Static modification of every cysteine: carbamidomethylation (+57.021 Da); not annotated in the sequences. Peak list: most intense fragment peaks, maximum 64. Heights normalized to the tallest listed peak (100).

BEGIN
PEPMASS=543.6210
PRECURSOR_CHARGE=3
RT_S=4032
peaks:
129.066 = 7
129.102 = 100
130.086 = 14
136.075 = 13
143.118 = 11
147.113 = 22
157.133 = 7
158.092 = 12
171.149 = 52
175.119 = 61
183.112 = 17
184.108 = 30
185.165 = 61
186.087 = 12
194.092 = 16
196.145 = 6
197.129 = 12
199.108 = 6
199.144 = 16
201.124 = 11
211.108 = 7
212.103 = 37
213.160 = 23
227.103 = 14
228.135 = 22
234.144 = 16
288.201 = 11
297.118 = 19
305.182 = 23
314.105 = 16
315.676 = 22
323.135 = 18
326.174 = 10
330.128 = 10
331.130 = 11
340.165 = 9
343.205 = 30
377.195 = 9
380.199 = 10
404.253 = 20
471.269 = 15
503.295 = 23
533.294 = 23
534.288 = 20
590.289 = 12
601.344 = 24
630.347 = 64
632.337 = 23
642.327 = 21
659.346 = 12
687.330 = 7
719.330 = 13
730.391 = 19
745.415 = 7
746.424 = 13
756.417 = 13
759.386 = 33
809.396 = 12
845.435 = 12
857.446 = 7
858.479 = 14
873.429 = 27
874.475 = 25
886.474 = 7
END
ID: VVKLNTDDNPEVASK
Conf.: almost certain
Matched intensity: 29%
Annotated peaks: y1-H2O (129.102) | y1-NH3 (130.086) | y1 (147.113) | a2 (171.149) | b2 (199.144) | y2 (234.144) | y3 (305.182) | y6++ (315.676) | y4 (404.253) | y5 (533.294) | y6 (630.347)

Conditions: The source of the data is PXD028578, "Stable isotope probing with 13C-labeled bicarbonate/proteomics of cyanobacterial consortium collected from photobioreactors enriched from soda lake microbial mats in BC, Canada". In terms of species, the sample is from Phormidium sp. OSCR. For digestion, trypsin was used. Measured on Q Exactive (HCD).